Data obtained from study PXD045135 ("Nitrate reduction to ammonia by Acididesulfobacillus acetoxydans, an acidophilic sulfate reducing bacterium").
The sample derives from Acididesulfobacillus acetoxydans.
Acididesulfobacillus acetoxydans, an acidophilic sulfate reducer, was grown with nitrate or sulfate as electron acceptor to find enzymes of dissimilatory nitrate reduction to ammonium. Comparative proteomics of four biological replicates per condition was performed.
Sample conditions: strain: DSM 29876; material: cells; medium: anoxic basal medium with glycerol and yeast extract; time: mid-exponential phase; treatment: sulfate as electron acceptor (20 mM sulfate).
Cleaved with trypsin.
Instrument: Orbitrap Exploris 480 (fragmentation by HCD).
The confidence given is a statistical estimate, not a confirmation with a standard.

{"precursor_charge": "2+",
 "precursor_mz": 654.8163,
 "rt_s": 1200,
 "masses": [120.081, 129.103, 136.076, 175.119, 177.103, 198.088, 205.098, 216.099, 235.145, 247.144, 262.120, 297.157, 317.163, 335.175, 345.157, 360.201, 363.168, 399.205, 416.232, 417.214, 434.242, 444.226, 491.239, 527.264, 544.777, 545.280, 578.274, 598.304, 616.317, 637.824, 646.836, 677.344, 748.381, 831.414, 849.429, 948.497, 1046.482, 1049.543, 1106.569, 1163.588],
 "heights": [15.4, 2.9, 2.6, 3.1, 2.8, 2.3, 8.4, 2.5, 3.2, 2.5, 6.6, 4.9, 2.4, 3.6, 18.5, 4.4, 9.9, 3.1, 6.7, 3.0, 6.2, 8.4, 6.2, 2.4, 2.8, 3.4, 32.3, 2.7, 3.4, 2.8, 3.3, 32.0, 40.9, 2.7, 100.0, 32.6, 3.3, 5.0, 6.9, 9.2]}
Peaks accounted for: 175.119 = y1, 1046.482 = y9, 235.145 = a2, 120.081 = imm F, 136.076 = imm Y
Candidate: VYFADMHVNGR (uncertain)